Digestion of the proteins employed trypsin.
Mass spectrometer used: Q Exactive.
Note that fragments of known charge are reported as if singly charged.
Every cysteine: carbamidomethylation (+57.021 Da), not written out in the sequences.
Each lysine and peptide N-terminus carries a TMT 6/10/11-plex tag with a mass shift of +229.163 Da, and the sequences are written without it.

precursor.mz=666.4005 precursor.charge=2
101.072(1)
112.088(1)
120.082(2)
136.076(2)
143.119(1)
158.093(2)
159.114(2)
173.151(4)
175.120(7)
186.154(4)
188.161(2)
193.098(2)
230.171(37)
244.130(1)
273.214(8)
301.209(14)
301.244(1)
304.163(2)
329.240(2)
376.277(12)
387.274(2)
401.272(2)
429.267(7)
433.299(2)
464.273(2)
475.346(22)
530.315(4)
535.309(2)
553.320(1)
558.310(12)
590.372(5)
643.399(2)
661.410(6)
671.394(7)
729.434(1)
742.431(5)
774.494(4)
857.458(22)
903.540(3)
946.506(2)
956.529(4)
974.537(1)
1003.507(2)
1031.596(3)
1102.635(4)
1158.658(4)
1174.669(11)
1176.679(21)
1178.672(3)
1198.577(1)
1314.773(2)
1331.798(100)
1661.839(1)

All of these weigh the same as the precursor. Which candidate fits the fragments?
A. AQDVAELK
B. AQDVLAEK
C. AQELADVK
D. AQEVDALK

The answer is AQELADVK, option C. Matched ions (b and y): 6 for A, 6 for B, 14 for C and 8 for D.

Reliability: very high, 99%
Peak labels: {"1331.798": "precursor", "230.171": "whole tag", "475.346": "y2", "857.458": "b6", "301.209": "b1", "558.310": "b3", "376.277": "y1", "273.214": "a1", "671.394": "b4", "429.267": "b2", "661.410": "y4", "590.372": "y3", "742.431": "b5", "774.494": "y5", "530.315": "a3", "956.529": "b7", "903.540": "y6", "1031.596": "y7", "401.272": "a2", "643.399": "y4-H2O", "101.072": "imm Q"}